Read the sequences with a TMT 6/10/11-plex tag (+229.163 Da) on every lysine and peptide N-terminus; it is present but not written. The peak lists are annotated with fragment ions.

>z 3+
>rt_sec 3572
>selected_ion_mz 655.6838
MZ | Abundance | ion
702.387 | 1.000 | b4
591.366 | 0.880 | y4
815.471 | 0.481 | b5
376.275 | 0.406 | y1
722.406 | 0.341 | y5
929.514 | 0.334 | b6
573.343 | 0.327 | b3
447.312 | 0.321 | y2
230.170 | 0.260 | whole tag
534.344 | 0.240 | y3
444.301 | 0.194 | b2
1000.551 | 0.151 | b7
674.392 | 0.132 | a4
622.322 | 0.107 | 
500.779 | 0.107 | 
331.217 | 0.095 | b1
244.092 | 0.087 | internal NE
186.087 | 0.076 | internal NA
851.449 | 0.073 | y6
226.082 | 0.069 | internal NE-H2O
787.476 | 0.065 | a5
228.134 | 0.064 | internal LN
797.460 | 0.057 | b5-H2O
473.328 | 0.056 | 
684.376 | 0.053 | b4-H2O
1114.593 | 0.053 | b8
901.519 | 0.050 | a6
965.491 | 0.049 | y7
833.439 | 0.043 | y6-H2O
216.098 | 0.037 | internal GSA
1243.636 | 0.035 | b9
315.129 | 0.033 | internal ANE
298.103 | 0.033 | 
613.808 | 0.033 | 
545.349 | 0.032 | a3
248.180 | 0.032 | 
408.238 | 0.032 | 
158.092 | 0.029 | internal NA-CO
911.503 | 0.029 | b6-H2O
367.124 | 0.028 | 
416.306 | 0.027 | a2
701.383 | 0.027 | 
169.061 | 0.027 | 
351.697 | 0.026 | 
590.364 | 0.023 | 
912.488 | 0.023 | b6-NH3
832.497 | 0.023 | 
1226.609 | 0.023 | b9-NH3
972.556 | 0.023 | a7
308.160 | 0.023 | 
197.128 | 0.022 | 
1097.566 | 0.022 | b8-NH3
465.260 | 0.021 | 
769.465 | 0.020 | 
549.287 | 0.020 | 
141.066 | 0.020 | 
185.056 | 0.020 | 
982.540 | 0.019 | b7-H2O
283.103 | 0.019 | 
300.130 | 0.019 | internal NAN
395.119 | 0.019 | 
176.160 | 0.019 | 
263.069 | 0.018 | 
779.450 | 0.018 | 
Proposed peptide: TIEELNANEMGSAK - 99%
Molecular formula: C77[13C]8H143N19[15N]2O29S
Calculated mass: 1964.0290 Da
Error: +0.3 ppm
Intensity explained: 89%
Neutral mass: 1964.030 Da
Stretches of unproven order: none

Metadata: Taxonomy: Drosophila melanogaster. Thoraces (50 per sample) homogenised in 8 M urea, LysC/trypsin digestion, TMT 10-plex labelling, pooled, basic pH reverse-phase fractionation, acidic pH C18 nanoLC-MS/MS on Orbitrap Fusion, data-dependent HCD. enzyme=trypsin. Spectra from Orbitrap Fusion, fragmentation method HCD.